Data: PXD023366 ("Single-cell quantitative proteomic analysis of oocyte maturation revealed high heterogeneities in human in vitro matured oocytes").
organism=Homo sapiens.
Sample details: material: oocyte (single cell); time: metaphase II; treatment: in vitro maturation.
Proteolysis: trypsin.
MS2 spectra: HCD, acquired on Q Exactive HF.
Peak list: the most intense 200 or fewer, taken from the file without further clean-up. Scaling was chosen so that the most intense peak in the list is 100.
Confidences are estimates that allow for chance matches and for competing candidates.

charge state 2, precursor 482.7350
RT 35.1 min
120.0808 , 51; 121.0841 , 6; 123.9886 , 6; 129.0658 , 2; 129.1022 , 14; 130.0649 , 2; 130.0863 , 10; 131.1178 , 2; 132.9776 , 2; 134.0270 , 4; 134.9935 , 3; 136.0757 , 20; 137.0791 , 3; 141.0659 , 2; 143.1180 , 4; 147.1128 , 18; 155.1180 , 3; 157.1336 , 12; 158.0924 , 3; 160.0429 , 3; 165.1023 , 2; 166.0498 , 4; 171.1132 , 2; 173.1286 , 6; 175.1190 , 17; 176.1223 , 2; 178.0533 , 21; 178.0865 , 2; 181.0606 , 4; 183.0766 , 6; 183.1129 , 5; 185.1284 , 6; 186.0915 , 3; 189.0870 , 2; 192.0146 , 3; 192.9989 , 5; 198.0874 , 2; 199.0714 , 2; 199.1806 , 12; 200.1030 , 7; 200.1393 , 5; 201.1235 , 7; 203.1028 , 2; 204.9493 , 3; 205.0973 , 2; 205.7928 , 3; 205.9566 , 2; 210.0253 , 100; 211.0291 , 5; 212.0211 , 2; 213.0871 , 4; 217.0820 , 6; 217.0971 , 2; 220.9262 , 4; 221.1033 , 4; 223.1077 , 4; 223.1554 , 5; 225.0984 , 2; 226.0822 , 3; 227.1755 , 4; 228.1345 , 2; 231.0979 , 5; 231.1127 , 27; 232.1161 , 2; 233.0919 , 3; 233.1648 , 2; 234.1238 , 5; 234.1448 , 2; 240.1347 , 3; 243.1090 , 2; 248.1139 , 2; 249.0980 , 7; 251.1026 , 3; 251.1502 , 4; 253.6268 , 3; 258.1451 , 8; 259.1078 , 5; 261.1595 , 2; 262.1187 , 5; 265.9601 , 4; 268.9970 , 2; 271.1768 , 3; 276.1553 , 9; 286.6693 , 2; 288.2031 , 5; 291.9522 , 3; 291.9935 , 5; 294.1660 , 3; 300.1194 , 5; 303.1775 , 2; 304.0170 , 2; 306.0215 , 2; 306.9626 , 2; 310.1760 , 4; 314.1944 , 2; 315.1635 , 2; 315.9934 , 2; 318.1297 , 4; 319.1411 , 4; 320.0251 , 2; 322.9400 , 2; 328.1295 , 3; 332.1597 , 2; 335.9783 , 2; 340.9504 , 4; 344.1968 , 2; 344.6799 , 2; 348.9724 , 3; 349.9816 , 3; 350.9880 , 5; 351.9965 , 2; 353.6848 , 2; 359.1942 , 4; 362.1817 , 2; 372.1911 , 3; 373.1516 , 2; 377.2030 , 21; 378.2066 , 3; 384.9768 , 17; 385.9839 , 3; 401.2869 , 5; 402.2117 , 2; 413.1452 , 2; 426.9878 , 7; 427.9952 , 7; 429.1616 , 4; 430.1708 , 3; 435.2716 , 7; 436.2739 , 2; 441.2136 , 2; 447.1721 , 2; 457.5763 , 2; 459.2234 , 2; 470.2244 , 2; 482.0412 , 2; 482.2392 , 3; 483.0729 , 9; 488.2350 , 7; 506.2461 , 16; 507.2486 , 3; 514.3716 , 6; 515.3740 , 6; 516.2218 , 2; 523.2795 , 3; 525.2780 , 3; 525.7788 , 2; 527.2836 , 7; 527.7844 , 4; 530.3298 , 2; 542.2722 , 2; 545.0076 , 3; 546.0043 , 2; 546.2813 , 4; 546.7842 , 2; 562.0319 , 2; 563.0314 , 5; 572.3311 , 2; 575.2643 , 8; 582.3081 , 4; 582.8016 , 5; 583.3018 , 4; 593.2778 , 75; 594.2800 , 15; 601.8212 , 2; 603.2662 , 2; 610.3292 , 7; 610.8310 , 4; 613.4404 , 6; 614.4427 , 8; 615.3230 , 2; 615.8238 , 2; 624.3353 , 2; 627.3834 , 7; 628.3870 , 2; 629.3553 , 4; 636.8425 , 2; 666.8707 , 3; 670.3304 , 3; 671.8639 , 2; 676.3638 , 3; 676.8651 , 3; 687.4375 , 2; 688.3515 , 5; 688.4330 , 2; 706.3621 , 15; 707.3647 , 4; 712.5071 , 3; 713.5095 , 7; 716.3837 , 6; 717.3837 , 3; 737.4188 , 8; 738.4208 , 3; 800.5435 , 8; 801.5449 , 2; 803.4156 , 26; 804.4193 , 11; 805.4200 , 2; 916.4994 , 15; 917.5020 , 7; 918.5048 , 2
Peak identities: 147.1128 = y1 +K, 276.1553 = y2 +E, 377.2030 = y3 +T, 506.2461 = y4 +E, 253.6268 = y4^2, 593.2778 = y5 +S, 706.3621 = y6 +L, 353.6848 = y6^2, 259.1078 = b2 +(pyro)-QF, 372.1911 = b3 +L, 459.2234 = b4 +S, 129.1022 = y1-H2O, 130.0863 = y1-NH3, 258.1451 = y2-H2O, 359.1942 = y3-H2O, 488.2350 = y4-H2O, 575.2643 = y5-H2O, 688.3515 = y6-H2O, 344.6799 = y6-H2O^2, 441.2136 = b4-H2O, 231.1127 = a2, 344.1968 = a3, 300.1194 = int SET-H2O, 318.1297 = int SET, 447.1721 = int SETE, 120.0808 = immonium F, 121.0841 = immonium F+i, 232.1161 = a2+i, 378.2066 = y3+i, 507.2486 = y4+i, 594.2800 = y5+i, 707.3647 = y6+i
Plausible peptides: {"(pyro)-QFLSETEK": 0.99}
Modifications: cyclisation to pyroglutamate on the N-terminus | Molecular formula: C43H65N9O16 | Mass error: +0.5 ppm | Share of listed intensity explained: 31% | Backbone bonds with an ion: 6 of 7 | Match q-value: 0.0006 | Protein: Ubiquitin carboxyl-terminal hydrolase isozyme L1 (UCHL1, P09936) | Taxon: Homo sapiens | Observed mass: 963.455 Da
Probably co-isolated: IAQNFGLQHLSSGHFLR [z=4] - 175.1190 = y1, 185.1284 = b2, 288.2031 = y2, 435.2716 = y3, 572.3311 = y4, 629.3553 = y5, 716.3837 = y6, 803.4156 = y7, 916.4994 = y8